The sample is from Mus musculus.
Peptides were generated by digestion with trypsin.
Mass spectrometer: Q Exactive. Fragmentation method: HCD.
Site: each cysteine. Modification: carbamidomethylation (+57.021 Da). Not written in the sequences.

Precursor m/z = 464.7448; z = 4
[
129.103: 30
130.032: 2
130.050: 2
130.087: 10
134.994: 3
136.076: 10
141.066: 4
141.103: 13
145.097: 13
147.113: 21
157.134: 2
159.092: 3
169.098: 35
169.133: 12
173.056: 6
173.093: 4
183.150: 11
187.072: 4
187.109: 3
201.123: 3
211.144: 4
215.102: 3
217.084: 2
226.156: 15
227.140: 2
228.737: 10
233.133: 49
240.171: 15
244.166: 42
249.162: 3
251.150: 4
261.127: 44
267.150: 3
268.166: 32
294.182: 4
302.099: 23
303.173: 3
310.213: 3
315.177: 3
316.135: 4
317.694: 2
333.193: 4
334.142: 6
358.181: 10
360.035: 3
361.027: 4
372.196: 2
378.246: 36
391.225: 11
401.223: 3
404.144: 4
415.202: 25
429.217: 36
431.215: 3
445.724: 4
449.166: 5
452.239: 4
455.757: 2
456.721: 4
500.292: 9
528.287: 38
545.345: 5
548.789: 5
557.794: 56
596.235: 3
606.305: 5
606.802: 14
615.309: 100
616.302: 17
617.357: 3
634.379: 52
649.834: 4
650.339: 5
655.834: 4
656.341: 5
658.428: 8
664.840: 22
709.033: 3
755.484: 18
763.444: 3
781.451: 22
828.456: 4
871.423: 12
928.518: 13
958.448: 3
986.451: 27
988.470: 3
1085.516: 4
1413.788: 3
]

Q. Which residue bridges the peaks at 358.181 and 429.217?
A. That is a gap of 71.036, so it matches alanine (A) (residue mass 71.037).

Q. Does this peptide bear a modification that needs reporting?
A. Yes, this peptide has oxidation on M1.

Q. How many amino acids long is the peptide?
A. It contains 16 residues.

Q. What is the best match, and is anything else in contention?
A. M(+15.99)IPAVVDGEFFPRHPK
Estimated confidence: very strong
Not ruled out: none in contention

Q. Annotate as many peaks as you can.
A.
129.103: y1-H2O
130.087: y1-NH3
141.103: internal-PA-CO
147.113: y1
169.098: internal-PA
173.056: internal-DG
183.150: internal-IP-CO
187.072: internal-GE
187.109: internal-VD-CO
211.144: internal-IP
215.102: internal-VD
226.156: y2-H2O
227.140: y2-NH3
233.133: a2
244.166: y2
261.127: b2
268.166: internal-PAV
294.182: b3-CH4SO
302.099: internal-DGE
317.694: y5^2+
334.142: internal-GEF
358.181: b3
372.196: y9^3+
391.225: y6^2+
401.223: a4
429.217: b4
449.166: internal-DGEF
500.292: a5
528.287: b5
548.789: y9-H2O^2+
557.794: y9^2+
606.305: y10-H2O^2+
615.309: y10^2+
617.357: y5-NH3
634.379: y5
655.834: y11-H2O^2+
656.341: y11-H2O^2+ isotope
664.840: y11^2+
781.451: y6
928.518: y7

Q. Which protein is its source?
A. Acylcarnitine hydrolase (Ces2c, Q91WG0), residues 311 to 326; it is shared, with other genes numbering 1.

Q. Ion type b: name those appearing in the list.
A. b2, b3, b4 and b5.

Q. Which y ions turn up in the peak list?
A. y1, y2, y5, y6, y7, y9, y10 and y11.